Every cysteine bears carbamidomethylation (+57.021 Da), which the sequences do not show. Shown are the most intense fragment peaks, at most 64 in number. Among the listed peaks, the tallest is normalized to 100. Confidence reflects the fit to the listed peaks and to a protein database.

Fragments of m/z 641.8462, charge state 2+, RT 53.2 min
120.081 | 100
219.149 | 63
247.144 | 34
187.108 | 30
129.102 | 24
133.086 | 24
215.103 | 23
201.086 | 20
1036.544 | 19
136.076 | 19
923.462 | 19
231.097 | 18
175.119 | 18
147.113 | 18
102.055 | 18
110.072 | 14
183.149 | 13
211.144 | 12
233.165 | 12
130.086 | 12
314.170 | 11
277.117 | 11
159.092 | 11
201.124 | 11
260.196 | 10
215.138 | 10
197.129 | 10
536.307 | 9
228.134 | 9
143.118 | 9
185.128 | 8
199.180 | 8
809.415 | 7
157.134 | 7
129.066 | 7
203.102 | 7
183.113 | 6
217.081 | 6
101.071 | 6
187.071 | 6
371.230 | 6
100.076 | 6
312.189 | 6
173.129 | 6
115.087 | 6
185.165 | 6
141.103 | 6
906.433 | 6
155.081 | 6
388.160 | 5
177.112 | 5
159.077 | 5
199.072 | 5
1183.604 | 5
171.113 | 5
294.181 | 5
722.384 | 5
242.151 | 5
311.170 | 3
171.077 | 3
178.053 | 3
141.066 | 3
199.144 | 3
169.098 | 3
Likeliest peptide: VFINSWFELK
ID confidence: near certain
Modified residues: none
Molecular formula: C64H91N13O15
Calculated mass: 1281.6758 Da
Precursor error: +1.6 ppm
Intensity explained: 49%
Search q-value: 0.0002
Ions assigned: 102.055: immonium E; 120.081: immonium F; 129.102: y1-H2O; 130.086: y1-NH3; 147.113: y1; 159.092: immonium W; 219.149: a2; 228.134: internal-IN; 247.144: b2; 260.196: y2; 277.117: internal-FE; 371.230: y3-H2O; 388.160: internal-NSW; 536.307: y4; 722.384: y5; 809.415: y6; 906.433: y7-NH3; 923.462: y7; 1036.544: y8; 1183.604: y9

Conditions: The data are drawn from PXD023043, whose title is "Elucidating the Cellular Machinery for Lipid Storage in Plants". This sample is of Nicotiana benthamiana origin. The study searches for proteins that interact with lipid droplet biogenesis factors in plants. GFP-tagged Arabidopsis LDIP and SEIPIN1 (with or without co-expressed LEC2) or free GFP were transiently expressed in Nicotiana benthamiana leaves and captured on GFP-Trap beads, and co-purified proteins were identified by mass spectrometry. Experimental condition: material: leaf GFP affinity capture eluate; extract: GFP-Trap pull-down, in-gel trypsin digest. Proteins were cut into peptides with trypsin. These spectra were measured on Q Exactive.